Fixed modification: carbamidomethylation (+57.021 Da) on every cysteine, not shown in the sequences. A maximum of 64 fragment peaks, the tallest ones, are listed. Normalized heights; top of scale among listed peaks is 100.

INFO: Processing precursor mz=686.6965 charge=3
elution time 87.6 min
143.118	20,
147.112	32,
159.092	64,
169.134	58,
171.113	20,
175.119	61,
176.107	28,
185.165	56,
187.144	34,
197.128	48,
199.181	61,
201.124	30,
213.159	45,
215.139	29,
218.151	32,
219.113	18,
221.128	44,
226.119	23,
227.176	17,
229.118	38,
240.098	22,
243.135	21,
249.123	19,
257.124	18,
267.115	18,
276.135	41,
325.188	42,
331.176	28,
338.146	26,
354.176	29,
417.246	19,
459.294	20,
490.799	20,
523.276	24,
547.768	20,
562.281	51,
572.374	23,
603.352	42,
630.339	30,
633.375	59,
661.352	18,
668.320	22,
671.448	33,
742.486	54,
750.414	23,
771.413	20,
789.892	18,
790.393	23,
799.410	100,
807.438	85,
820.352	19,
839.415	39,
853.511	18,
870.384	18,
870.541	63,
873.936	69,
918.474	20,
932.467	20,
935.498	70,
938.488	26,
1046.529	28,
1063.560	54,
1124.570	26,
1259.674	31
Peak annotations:
- 175.119: y1
- 226.119: b3
- 257.124: GAQ internal
- 276.135: FGA internal
- 325.188: PVQ internal
- 354.176: b4
- 417.246: y3
- 523.276: y9-H2O++
- 603.352: y5
- 630.339: y11++
- 668.320: b8-H2O
- 750.414: y6
- 771.413: a9
- 799.410: b9
- 807.438: y7
- 918.474: y8-NH3
- 935.498: y8
- 1046.529: y9-NH3
- 1063.560: y9
- 1259.674: y11
ID: PGAQGFGAIPVQQGFSVLER
Est. probability: 99%
Other possibilities: none close
Modified residues: none; Mass error: -0.9 ppm; Matched intensity: 35%; Cleavages seen: 10 of 19; Species: Myxococcus xanthus; Measured neutral mass: 2057.068 Da

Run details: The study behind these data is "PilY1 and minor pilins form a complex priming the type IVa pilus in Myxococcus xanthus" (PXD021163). Source species: Myxococcus xanthus DK 1622. Conditions of this sample: strain: DK1622 derivative. The digesting enzyme was trypsin. Instrument: Q Exactive.